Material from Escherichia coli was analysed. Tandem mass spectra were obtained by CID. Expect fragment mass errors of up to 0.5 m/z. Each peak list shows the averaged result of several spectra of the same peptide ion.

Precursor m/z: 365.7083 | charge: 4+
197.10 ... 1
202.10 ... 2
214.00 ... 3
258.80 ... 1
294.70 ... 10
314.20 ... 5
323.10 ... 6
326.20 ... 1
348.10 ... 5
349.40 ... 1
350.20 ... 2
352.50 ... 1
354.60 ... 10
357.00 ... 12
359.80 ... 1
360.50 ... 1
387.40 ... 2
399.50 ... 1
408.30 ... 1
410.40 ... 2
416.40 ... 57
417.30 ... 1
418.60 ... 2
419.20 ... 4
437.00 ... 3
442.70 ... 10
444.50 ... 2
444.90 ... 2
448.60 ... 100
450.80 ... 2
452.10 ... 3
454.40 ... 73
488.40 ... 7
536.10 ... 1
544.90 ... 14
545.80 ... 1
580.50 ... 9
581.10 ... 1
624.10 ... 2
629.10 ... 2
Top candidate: VNSALSKDEQIKK (99%)
Elemental formula: C62H110N18O22
Calculated monoisotopic mass: 1458.8042 Da
Cleavages seen: 5 of 12
Source protein: Outer membrane lipoprotein DolP (dolP, P64596)
Organism: Escherichia coli
What each peak is: {"214.00": "b2", "416.40": "y11^3", "454.40": "y12^3", "488.40": "y8^2", "544.90": "y9^2", "580.50": "y10^2"}